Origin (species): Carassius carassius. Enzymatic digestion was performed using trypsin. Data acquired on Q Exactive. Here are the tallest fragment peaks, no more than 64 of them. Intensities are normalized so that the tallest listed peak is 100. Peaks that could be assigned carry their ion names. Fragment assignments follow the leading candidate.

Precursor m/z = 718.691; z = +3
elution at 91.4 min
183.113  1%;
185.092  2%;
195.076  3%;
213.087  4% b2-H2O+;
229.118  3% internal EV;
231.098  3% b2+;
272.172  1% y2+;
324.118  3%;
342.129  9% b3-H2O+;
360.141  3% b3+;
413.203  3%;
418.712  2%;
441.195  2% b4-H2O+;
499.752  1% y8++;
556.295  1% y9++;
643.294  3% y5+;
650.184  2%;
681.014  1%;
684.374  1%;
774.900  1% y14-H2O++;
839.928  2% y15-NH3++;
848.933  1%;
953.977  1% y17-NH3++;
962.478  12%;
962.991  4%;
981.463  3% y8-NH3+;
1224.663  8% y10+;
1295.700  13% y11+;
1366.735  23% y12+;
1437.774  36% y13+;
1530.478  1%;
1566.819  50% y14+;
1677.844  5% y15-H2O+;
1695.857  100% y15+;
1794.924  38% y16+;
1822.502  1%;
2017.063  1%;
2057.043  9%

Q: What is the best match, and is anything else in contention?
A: ETEVEEAAAIIAQRPC(cam)NPR
Posterior probability: 99%

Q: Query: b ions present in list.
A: b2 and b3.

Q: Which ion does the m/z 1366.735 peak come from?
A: Ion y12+ is the peak at m/z 1366.735: the last 12 residues (AAIIAQRPCNPR), charge 1+.

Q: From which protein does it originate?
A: Drebrin (dbn1, A0A6P6IUM6, Carassius auratus), residues 275 to 293.